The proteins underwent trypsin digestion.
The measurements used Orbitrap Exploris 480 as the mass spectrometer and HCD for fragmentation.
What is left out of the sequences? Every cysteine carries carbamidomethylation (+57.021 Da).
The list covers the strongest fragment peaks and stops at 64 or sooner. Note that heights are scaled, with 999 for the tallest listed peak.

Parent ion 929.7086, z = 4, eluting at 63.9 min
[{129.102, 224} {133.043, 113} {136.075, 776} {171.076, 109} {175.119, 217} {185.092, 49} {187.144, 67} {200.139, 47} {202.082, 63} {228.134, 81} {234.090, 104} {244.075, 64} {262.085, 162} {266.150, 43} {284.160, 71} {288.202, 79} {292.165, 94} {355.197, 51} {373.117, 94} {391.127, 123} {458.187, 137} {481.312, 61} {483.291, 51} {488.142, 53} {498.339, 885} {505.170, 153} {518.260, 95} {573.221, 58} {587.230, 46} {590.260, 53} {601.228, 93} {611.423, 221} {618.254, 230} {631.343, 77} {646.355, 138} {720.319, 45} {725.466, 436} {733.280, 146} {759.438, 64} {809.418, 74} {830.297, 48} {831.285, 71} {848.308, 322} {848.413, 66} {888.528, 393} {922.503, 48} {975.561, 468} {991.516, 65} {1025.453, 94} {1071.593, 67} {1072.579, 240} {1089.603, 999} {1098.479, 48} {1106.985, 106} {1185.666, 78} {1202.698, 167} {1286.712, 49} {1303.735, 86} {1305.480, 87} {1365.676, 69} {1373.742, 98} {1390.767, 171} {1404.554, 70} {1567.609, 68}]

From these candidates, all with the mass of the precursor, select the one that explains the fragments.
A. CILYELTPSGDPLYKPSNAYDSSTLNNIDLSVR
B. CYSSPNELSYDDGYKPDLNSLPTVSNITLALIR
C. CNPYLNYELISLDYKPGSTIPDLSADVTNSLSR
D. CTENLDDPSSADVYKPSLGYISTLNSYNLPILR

D, CTENLDDPSSADVYKPSLGYISTLNSYNLPILR. Ion types: b and y; matched: 1 for A, 2 for B, 1 for C and 21 for D.

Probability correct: 99%
Explained peaks: y(1) (175.119) | y(2) (288.202) | y(4) (498.339) | y(5) (611.423) | y(6) (725.466) | y(7) (888.528) | y(8) (975.561) | y(9) (1089.603) | y(11) (1303.735) | y(12) (1390.767) | b(2) (262.085) | b(3) (391.127) | b(4) (505.170) | b(5) (618.254) | b(6) (733.280) | b(7) (848.308) | b(12) (1305.480) | b(13) (1404.554) | b(14) (1567.609) | b(19)++ (1025.453) | b(20)++ (1106.985) | y(4)-NH3 (481.312) | y(9)-H2O (1071.593) | y(9)-NH3 (1072.579) | y(10)-NH3 (1185.666) | y(11)-NH3 (1286.712) | y(12)-NH3 (1373.742) | b(2)-H2O (244.075) | b(3)-H2O (373.117) | b(4)-NH3 (488.142) | b(5)-NH3 (601.228) | b(7)-H2O (830.297) | b(7)-NH3 (831.285) | b(20)-NH3++ (1098.479) | a(1) (133.043) | a(2) (234.090) | a(5) (590.260) | int. PS (185.092) | int. NL-CO (200.139) | int. NS (202.082) | int. NL (228.134) | int. YK (292.165) | int. PSLG (355.197) | int. NLDD (458.187) | int. PSLGY (518.260) | int. PSLGYI (631.343) | immonium Y (136.075)